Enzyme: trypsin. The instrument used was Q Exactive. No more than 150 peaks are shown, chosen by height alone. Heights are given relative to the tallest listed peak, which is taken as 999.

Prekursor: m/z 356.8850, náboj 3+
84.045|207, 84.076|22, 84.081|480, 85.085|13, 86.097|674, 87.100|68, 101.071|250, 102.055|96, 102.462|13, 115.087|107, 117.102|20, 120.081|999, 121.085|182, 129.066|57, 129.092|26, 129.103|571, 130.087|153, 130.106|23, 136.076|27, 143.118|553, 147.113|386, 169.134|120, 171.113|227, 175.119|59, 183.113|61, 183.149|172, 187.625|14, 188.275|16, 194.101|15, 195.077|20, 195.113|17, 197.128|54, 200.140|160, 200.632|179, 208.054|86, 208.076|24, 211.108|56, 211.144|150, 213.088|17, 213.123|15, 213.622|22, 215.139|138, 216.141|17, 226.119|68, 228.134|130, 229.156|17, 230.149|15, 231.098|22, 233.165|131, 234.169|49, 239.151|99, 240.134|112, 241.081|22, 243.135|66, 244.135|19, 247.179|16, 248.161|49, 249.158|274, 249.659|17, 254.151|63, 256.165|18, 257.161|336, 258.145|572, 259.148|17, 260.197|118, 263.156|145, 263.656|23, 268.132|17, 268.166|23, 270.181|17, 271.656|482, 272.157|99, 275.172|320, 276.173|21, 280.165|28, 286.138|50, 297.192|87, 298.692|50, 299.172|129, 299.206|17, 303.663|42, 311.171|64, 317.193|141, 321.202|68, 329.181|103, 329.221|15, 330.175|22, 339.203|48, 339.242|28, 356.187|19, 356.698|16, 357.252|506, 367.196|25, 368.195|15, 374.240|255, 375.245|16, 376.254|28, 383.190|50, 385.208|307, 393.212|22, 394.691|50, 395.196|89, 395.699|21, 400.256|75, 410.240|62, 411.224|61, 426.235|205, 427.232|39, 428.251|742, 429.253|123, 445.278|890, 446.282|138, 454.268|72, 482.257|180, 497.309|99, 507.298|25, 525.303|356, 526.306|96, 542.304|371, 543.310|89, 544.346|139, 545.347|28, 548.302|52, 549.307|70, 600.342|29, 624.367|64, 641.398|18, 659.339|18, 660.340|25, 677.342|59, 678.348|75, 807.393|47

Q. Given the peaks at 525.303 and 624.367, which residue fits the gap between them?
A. That is a gap of 99.064, so it matches valine (V) (residue mass 99.068).

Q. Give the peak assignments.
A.
147.11 → y_1 +K
275.17 → y_2 +Q
374.24 → y_3 +V
187.63 → y_3++
445.28 → y_4 +A
544.35 → y_5 +V
641.40 → y_6 +P
321.20 → y_6++
200.14 → b_2 +AK
329.18 → b_3 +E
428.25 → b_4 +V
525.30 → b_5 +P
263.16 → b_5++
624.37 → b_6 +V
129.10 → y_1-H2O
130.09 → y_1-NH3
257.16 → y_2-H2O
258.15 → y_2-NH3
183.11 → b_2-NH3
311.17 → b_3-H2O
410.24 → b_4-H2O
411.22 → b_4-NH3
507.30 → b_5-H2O
254.15 → b_5-H2O++
339.20 → b_7-H2O++
400.26 → a_4
497.31 → a_5
268.17 → PVA internal
270.18 → VAV internal
299.17 → AVQ internal
454.27 → KEVP internal
84.05 → imm. E-H2O
84.08 → imm. K-NH3
101.07 → imm. Q
102.06 → imm. E
85.09 → imm. K-NH3 M+1
130.11 → y_1-H2O M+1
259.15 → y_2-NH3 M+1
263.66 → b_5++ M+1
276.17 → y_2 M+1
375.25 → y_3 M+1
429.25 → b_4 M+1
446.28 → y_4 M+1
526.31 → b_5 M+1
545.35 → y_5 M+1

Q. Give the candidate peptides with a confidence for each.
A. AKEVPVAVQK
Confidence: near certain, 99%